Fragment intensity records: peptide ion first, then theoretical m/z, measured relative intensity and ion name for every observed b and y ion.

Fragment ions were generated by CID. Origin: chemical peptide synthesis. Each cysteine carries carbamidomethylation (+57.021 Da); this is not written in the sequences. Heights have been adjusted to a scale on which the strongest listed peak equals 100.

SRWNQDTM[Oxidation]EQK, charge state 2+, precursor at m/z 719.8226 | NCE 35
244.140 / 4.0% <b2>
275.171 / 9.0% <y2>
404.214 / 3.0% <y3>
430.220 / 4.0% <b3>
518.219 / 2.0% <b8++>
544.263 / 8.0% <b4>
551.249 / 5.0% <y4>
582.741 / 5.0% <b9++>
598.256 / 3.0% <y9++>
646.770 / 4.0% <b10++>
652.297 / 62.0% <y5>
672.321 / 18.0% <b5>
676.307 / 1.0% <y10++>
767.324 / 7.0% <y6>
787.348 / 100.0% <b6>
888.396 / 12.0% <b7>
895.383 / 1.0% <y7>
1009.425 / 2.0% <y8>
1035.431 / 12.0% <b8>
1164.474 / 30.0% <b9>
1195.505 / 6.0% <y9>
1292.532 / 15.0% <b10>

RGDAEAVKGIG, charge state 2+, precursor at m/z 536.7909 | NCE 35
246.145 / 2.0% <y3>
300.640 / 3.0% <b6++>
329.157 / 9.0% <b3>
374.240 / 15.0% <y4>
400.194 / 2.0% <b4>
414.222 / 6.0% <b8++>
442.733 / 42.0% <b9++>
473.308 / 3.0% <y5>
499.275 / 61.0% <b10++>
529.237 / 7.0% <b5>
544.345 / 2.0% <y6>
600.274 / 18.0% <b6>
699.342 / 100.0% <b7>
744.425 / 7.0% <y8>
827.437 / 28.0% <b8>
884.458 / 2.0% <b9>

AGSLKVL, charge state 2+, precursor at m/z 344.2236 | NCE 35
129.066 / 38.2% <b2>
132.102 / 41.2% <y1>
216.098 / 13.2% <b3>
231.170 / 11.8% <y2>
278.676 / 2.9% <b6++>
280.194 / 33.8% <y5++>
308.705 / 4.4% <y6++>
329.182 / 10.3% <b4>
359.265 / 27.9% <y3>
457.277 / 14.7% <b5>
472.349 / 30.9% <y4>
556.345 / 89.7% <b6>
559.381 / 100.0% <y5>
616.403 / 26.5% <y6>

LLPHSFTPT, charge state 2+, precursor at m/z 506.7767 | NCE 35
217.118 / 4.0% <y2>
227.175 / 33.0% <b2>
231.147 / 1.0% <b4++>
318.166 / 23.0% <y3>
324.228 / 2.0% <b3>
348.197 / 2.0% <b6++>
393.693 / 13.0% <y7++>
447.248 / 71.0% <b8++>
450.235 / 13.0% <y8++>
461.287 / 10.0% <b4>
465.234 / 7.0% <y4>
548.319 / 4.0% <b5>
552.266 / 3.0% <y5>
695.388 / 25.0% <b6>
786.378 / 100.0% <y7>
796.435 / 7.0% <b7>
893.488 / 29.0% <b8>
899.462 / 3.0% <y8>

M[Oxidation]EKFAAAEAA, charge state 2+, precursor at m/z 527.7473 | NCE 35
161.092 / 2.0% <y2>
290.135 / 2.0% <y3>
312.147 / 2.0% <b5++>
361.172 / 2.0% <y4>
383.184 / 2.0% <b7++>
405.180 / 1.0% <b3>
432.209 / 1.0% <y5>
447.705 / 31.0% <b8++>
483.223 / 100.0% <b9++>
503.246 / 2.0% <y6>
623.286 / 3.0% <b5>
694.323 / 5.0% <b6>
765.360 / 7.0% <b7>
894.403 / 13.0% <b8>

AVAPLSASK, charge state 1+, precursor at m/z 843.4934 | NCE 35
305.182 / 2.0% <y3>
392.214 / 13.0% <y4>
452.287 / 3.0% <b5>
505.298 / 1.0% <y5>
539.319 / 7.0% <b6>
602.351 / 100.0% <y6>
610.356 / 9.0% <b7>
673.388 / 40.0% <y7>
697.388 / 6.0% <b8>

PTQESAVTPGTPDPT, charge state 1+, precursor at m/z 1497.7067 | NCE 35
429.198 / 1.0% <y4>
456.209 / 4.0% <b4>
530.246 / 1.0% <y5>
587.267 / 1.0% <y6>
614.278 / 4.0% <b6>
684.320 / 100.0% <y7>
713.346 / 9.0% <b7>
785.368 / 50.0% <y8>
814.394 / 28.0% <b8>
884.436 / 4.0% <y9>
968.468 / 3.0% <b10>
1042.505 / 7.0% <y11>
1069.516 / 30.0% <b11>
1281.596 / 13.0% <b13>
1400.654 / 3.0% <y14>

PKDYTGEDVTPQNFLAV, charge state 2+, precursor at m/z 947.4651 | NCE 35
341.182 / 2.0% <b3>
503.230 / 1.0% <b9++>
504.245 / 4.0% <b4>
553.754 / 1.0% <b10++>
563.319 / 1.0% <y5>
602.280 / 1.0% <b11++>
605.293 / 4.0% <b5>
662.314 / 3.0% <b6>
666.309 / 3.0% <b12++>
691.377 / 2.0% <y6>
723.331 / 5.0% <b13++>
788.430 / 80.0% <y7>
791.357 / 22.0% <b7>
796.865 / 18.0% <b14++>
853.407 / 32.0% <b15++>
888.926 / 18.0% <b16++>
889.478 / 55.0% <y8>
898.939 / 6.0% <y16++>
906.384 / 20.0% <b8>
988.546 / 8.0% <y9>
1005.452 / 55.0% <b9>
1103.573 / 5.0% <y10>
1106.500 / 100.0% <b10>
1203.553 / 2.0% <b11>
1289.637 / 2.0% <y12>
1331.611 / 7.0% <b12>
1390.685 / 4.0% <y13>
1445.654 / 5.0% <b13>
1553.748 / 2.0% <y14>
1592.723 / 3.0% <b14>

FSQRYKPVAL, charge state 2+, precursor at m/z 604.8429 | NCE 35
203.139 / 2.0% <y2>
235.108 / 5.0% <b2>
302.207 / 1.0% <y3>
399.260 / 33.0% <y4>
405.716 / 2.0% <b6++>
454.243 / 9.0% <b7++>
487.793 / 5.0% <y8++>
503.777 / 74.0% <b8++>
519.267 / 11.0% <b4>
527.355 / 3.0% <y5>
531.309 / 8.0% <y9++>
539.296 / 79.0% <b9++>
682.331 / 15.0% <b5>
690.419 / 2.0% <y6>
810.426 / 100.0% <b6>
974.578 / 2.0% <y8>
1006.547 / 6.0% <b8>
1061.610 / 1.0% <y9>

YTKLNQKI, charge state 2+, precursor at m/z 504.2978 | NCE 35
260.197 / 23.0% <y2>
265.118 / 41.0% <b2>
310.674 / 1.0% <b5++>
372.242 / 72.0% <y6++>
374.703 / 8.0% <b6++>
388.255 / 5.0% <y3>
393.213 / 12.0% <b3>
422.766 / 36.0% <y7++>
438.751 / 100.0% <b7++>
615.382 / 57.0% <y5>
620.340 / 17.0% <b5>
743.477 / 73.0% <y6>
748.399 / 56.0% <b6>
844.525 / 11.0% <y7>
876.494 / 20.0% <b7>